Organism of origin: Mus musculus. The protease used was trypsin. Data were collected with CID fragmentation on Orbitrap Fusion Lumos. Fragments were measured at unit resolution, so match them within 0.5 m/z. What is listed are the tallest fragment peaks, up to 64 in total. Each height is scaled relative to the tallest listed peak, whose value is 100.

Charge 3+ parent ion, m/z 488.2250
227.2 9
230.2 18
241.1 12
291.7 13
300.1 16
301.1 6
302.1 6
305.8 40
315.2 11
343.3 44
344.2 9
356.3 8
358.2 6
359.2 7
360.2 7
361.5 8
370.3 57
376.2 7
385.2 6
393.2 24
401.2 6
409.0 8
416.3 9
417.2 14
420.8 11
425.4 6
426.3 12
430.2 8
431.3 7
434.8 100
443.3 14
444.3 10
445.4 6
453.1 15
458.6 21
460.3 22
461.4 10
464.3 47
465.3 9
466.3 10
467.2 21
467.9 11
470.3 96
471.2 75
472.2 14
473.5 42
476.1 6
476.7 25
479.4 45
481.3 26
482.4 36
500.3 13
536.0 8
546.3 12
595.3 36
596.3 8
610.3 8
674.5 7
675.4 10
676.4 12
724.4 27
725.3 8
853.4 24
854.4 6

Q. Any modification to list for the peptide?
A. Yes, this peptide carries a TMT 6/10/11-plex tag on the N-terminus.

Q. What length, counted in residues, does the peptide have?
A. Its length is 10 residues.

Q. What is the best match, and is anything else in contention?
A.
- [TMT6plex]-NHEEEMASMR, secure

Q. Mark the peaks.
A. b2++ (241.1) | b3++ (305.8) | b4++ (370.3) | y3-NH3 (376.2) | y3 (393.2) | b5++ (434.8) | y4 (464.3) | y4 isotope (465.3) | b2 (481.3) | prec-H2O+++ (482.4) | b6++ (500.3) | b7++ (536.0) | y5 (595.3) | y5 isotope (596.3) | b3 (610.3) | y6 (724.4) | y6 isotope (725.3) | y7 (853.4) | y7 isotope (854.4)

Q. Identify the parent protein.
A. Keratin, type I cytoskeletal 14 (Krt14, Q61781), residues 258 to 267.

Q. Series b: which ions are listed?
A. b2, b3, b4, b5, b6 and b7.